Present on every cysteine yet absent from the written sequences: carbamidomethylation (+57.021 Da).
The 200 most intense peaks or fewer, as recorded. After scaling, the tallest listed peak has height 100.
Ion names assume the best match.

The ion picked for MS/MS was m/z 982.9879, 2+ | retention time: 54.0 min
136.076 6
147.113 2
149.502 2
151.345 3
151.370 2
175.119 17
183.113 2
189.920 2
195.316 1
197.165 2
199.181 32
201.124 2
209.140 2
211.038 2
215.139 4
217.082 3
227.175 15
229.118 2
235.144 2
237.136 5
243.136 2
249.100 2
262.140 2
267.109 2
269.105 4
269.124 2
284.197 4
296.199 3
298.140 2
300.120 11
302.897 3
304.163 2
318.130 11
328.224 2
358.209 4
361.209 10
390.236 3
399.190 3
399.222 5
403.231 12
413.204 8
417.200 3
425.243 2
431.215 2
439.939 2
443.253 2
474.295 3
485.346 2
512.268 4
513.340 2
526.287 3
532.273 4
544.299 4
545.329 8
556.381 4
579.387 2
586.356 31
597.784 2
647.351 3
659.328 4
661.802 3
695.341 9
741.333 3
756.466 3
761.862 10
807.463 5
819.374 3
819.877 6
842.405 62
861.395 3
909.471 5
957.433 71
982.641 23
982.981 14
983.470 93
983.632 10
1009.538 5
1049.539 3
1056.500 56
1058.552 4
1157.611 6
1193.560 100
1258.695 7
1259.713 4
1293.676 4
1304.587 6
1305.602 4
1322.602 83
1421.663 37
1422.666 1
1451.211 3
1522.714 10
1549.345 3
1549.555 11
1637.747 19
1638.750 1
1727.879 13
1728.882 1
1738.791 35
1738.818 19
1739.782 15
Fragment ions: y1+ (175.12); y2+ (304.16); y3+ (403.23); y4+ (532.27); y5+ (695.34); y6+ (842.41); y7+ (957.43); y8+ (1056.50); y9+ (1193.56); y10+ (1322.60); y10++ (661.80); y11+ (1421.66); y12+ (1522.71); y12++ (761.86); y13+ (1637.75); y13++ (819.37); y14+ (1738.79); b2+ (227.18); b3+ (328.22); b4+ (443.25); b5+ (544.30); b8+ (909.47); y10-H2O+ (1304.59); y14-NH3++ (861.40); b4-H2O+ (425.24); b5-H2O+ (526.29); a2+ (199.18); parent++ (982.98); int. TV-H2O (183.11); int. TV (201.12); int. HV-CO (209.14); int. IT (215.14); int. TD (217.08); int. VE (229.12); int. HV (237.14); int. EH-H2O (249.10); int. EH (267.11); int. TDT-H2O (300.12); int. TDT (318.13); int. TDTV (417.20); int. ITDT (431.22); imm. Y (136.08); y11+ M+1 (1422.67); y13+ M+1 (1638.75); y14+ M+1 (1739.78)
ID: IITDTVEHVDFYEVER
Confidence: almost certain
Mods: none | Elemental formula: C88H133N21O30 | Monoisotopic mass: 1963.9527 Da | Error: +4.3 ppm | Cleavages seen: 14 of 15 | Observed mass: 1963.961 Da

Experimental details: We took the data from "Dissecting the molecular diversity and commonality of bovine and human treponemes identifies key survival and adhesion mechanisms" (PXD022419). Recorded for this sample: organism: Treponema phagedenis; material: cell pellet. Proteins were digested with trypsin. Instrument of acquisition: Q Exactive.